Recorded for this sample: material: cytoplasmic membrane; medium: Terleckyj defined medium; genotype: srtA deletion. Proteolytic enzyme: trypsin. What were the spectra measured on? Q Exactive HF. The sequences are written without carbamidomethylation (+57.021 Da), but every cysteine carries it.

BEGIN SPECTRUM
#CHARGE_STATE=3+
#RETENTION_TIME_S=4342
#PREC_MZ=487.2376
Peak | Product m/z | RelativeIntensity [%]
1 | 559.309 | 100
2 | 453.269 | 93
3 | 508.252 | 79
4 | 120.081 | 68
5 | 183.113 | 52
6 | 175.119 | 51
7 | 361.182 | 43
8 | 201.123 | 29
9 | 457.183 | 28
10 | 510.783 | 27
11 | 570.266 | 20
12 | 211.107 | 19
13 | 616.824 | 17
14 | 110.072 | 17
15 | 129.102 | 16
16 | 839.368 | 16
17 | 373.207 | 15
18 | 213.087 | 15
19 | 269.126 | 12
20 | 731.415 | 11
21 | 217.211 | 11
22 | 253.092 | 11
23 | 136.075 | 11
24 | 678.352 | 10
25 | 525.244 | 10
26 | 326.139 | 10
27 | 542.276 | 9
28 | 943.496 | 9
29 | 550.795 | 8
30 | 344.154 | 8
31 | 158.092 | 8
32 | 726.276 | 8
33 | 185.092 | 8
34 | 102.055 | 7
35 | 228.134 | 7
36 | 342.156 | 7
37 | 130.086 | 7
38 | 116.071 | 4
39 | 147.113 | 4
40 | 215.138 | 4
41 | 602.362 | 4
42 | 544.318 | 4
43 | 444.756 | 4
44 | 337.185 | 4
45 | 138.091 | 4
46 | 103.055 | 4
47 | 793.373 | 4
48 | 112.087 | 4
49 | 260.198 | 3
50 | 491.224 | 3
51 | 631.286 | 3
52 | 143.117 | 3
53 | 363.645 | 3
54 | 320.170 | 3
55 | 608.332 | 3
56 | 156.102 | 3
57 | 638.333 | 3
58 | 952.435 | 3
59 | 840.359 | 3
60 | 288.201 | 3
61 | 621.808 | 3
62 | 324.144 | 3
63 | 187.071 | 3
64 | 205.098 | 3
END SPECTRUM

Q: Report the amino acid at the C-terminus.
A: Arginine, R.

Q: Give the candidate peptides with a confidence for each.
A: GFHDIPDGLFGER
Confidence in the match: almost certain

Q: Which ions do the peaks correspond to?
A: {"imm(E)": 102.06, "imm(H)": 110.07, "imm(R-17)": 112.09, "imm(F)": 120.08, "y(1)-17": 158.09, "y(1)": 175.12, "b(2)": 205.10, "b(3)-18": 324.14, "b(3)": 342.16, "y(3)-17": 344.15, "y(3)": 361.18, "b(4)": 457.18, "y(4)-17": 491.22, "y(4)": 508.25, "a(5)": 542.28, "b(5)": 570.27, "y(6)": 678.35, "b(8)": 839.37}